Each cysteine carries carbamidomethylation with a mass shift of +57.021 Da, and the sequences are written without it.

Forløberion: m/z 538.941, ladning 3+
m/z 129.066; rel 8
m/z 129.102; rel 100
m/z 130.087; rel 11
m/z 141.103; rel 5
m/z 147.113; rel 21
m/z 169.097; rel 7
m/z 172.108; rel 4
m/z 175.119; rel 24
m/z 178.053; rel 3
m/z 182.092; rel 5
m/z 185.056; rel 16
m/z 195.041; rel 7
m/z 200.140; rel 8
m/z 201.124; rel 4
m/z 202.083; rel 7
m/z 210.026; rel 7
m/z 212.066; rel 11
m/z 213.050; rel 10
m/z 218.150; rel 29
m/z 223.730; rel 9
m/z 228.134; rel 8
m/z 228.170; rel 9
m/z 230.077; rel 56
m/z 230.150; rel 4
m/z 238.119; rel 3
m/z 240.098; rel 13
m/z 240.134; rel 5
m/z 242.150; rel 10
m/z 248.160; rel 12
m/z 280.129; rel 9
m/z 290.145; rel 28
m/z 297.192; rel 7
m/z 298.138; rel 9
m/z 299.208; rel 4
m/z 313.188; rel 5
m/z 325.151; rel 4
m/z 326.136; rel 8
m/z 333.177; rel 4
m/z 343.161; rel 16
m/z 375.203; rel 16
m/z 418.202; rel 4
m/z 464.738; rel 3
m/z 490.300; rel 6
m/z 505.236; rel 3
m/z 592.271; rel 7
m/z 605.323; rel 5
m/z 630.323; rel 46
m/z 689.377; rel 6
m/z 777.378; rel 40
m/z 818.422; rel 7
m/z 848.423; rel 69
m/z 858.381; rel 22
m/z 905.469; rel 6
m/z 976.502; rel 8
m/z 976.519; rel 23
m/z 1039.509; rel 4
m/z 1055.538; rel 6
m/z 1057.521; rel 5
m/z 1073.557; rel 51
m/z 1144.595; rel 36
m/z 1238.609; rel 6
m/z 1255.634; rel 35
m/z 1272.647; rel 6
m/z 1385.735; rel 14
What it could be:
* DNLQAPAKGDDNKTK (very strong, 99%)
Monoisotopic mass: 1613.8009 Da | Matched intensity: 52% | Cleavages seen: 11 of 14 | Source protein: tRNA (uracil(54)-C(5))-methyltransferase (TRM2, P33753) | Residues: 476-490 | Species: Saccharomyces cerevisiae | Neutral mass: 1613.801 Da | Order not shown by the fragments: D1-N2, G9-D10, N12-K13
Identified fragments:
129.10 → y1-H2O
130.09 → y1-NH3
147.11 → y1
202.08 → a2
212.07 → b2-H2O
213.05 → b2-NH3
230.08 → b2
230.15 → y2-H2O
240.13 → int APA
248.16 → y2
297.19 → int PAK
313.19 → int LQA
325.15 → b3-H2O
326.14 → b3-NH3
343.16 → b3
490.30 → y4
605.32 → y5
777.38 → y7
905.47 → y8
976.50 → y9
1055.54 → y10-H2O
1073.56 → y10
1144.60 → y11
1255.63 → y12-NH3
1272.65 → y12
1385.74 → y13

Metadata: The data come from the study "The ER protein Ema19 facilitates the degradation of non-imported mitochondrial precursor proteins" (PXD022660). The study covers Chlamydomonas reinhardtii and Saccharomyces cerevisiae. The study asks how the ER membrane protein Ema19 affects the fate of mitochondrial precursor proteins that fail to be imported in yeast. The sample: material: cell lysate; medium: full medium with 2% glucose; extract: GFP-Trap co-immunoprecipitation, on-bead tryptic digest. Digestion of the proteins employed trypsin. Instrument: Q Exactive HF. Fragment peaks have been charge-reduced to 1+ wherever their charge could be determined.